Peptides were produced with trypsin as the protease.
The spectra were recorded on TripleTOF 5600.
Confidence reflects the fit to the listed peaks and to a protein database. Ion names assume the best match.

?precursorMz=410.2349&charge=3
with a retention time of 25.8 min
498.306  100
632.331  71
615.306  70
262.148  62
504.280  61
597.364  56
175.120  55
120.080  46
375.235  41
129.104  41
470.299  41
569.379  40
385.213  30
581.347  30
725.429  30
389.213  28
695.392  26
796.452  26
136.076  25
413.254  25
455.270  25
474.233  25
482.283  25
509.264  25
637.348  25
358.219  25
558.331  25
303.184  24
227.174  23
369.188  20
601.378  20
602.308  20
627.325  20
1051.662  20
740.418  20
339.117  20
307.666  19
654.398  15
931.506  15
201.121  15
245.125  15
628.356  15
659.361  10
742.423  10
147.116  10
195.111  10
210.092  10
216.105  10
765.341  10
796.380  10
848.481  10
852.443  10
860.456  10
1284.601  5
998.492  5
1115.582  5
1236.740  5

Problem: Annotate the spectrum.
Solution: 175.120 -> y1 +R | 262.148 -> y2 +S | 375.235 -> y3 +L | 504.280 -> y4 +E | 632.331 -> y5 +Q | 385.213 -> b3 +VRE | 498.306 -> b4 +I | 597.364 -> b5 +V | 725.429 -> b6 +Q | 245.125 -> y2-NH3 | 615.306 -> y5-NH3 | 307.666 -> y5-H2O^2 | 120.080 -> b2-NH3^2 | 569.379 -> a5 | 201.121 -> int. LS

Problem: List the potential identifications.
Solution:
- VREIVQELSR - 90%

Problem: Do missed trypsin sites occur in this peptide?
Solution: Missed after R2; count 1.

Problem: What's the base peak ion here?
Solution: The ion b4 gives the peak at m/z 498.306; it corresponds to the first 4 residues (VREI), charge 1+.